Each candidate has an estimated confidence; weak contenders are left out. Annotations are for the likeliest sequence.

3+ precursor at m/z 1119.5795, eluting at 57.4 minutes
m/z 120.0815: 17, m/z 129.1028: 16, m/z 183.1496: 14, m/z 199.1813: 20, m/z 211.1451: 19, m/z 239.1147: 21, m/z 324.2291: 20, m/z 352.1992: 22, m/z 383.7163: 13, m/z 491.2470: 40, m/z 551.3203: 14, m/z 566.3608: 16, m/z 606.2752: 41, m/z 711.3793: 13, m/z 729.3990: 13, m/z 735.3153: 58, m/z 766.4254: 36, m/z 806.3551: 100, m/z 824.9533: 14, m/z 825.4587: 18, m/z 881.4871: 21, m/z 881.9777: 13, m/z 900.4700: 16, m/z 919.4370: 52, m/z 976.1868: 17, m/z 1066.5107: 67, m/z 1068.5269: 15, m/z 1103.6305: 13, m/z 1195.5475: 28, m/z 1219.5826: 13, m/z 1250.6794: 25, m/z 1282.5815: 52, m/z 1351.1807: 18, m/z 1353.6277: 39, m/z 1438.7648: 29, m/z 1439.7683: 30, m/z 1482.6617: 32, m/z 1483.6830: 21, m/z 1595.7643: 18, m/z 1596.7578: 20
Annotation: 806.3551 y7, 1066.5107 y9, 735.3153 y6, 919.4370 y8, 1282.5815 y11, 606.2752 y5, 491.2470 y4, 1353.6277 y12, 1482.6617 y13, 1439.7683 b13 M+1, 1438.7648 b13, 1195.5475 y10, 1250.6794 b11, 881.4871 b16^2, 324.2291 internal PLL, 1596.7578 y14 M+1, 211.1451 internal PL, 825.4587 b15^2 M+1, 1595.7643 y14, 120.0815 imm(F), 129.1028 y1-18, 824.9533 b15^2, 183.1496 internal PL-28, 711.3793 b13-17^2
Proposed sequence: AITTSLTTKWFSTPLLLEASEFLAEDSQEK (prob. 0.99)
Modified residues: none; Chemical formula: C152H238N34O51; Monoisotopic mass: 3355.7075 Da; Explained intensity: 74%; Backbone bonds with an ion: 14 of 29; Residues the ladder does not order: A1-F11, S12-T13, P14-L15, S27-K30

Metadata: The sample is from Homo sapiens. The peptides result from digestion with trypsin. The fragments were produced by HCD.